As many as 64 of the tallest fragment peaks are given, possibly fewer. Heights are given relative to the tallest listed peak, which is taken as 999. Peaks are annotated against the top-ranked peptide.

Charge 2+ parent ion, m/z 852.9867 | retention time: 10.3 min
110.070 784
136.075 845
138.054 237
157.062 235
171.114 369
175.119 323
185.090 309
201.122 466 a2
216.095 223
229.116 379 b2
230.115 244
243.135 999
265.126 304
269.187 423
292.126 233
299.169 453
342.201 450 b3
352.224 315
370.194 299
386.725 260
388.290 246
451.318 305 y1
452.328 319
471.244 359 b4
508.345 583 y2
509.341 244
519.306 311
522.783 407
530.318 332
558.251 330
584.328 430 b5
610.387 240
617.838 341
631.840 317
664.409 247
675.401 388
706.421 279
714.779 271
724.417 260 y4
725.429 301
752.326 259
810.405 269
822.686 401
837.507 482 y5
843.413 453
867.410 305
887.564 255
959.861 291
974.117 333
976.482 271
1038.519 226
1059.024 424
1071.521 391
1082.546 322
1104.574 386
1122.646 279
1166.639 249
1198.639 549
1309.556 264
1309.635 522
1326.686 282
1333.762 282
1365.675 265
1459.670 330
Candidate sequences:
  EVLELGQVLDTGK(tmtpro)	0.98
Mods: a TMTpro tag on K13
Monoisotopic mass: 1703.9630 Da
Mass error: -2.4 ppm
Intensity explained: 16%
Backbone bonds with an ion: 8 of 12
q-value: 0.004
Source protein: Protein canopy homolog 4 (CNPY4, Q8N129)
Residues: 60-72
Species: Homo sapiens
Measured neutral mass: 1703.959 Da
Order taken from the database: E1-V2, G6-V8, D10-T11

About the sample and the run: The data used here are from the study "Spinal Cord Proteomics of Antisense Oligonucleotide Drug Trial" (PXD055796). Biological source: Homo sapiens. Recorded for this sample: run type: fraction series; material: spinal cord tissue; extract: high-pH reversed-phase peptide fraction; fraction: 62. Enzymatic digestion was performed using trypsin. Instrument and fragmentation method: Orbitrap Astral, HCD.